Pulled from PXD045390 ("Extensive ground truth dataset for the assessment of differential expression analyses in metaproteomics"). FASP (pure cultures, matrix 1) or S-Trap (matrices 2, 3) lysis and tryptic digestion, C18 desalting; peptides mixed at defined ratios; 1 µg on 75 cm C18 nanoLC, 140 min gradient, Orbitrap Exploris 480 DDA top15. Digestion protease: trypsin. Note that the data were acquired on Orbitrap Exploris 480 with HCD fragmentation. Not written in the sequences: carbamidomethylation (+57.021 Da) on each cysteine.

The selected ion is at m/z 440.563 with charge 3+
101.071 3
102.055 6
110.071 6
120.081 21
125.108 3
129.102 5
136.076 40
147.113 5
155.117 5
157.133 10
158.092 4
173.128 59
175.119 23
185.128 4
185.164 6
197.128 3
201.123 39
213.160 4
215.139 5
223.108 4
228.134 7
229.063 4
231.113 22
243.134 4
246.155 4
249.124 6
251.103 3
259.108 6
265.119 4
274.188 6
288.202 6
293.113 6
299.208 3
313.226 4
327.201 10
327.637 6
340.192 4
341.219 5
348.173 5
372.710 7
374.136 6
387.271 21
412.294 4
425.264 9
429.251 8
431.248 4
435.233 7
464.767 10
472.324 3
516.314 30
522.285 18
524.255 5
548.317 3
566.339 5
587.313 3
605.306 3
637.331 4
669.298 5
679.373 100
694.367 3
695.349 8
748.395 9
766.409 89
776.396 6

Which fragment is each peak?
y1 +R	175.12
y2 +A	246.16
y6^2	372.71
y7^2 +I	429.25
y8^2 +A	464.77
y9^2 +D	522.29
y1-NH3	158.09
y10-NH3^2	587.31
b2-H2O	259.11
b3-H2O	374.14
a1	102.06
a2	249.12
imm F	120.08

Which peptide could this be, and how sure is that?
EFDAIRDNLAR
Probability correct: 0.99

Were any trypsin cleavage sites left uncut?
Yes: after R6 (1 in all).

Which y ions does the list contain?
y1, y2, y6, y7, y8 and y9.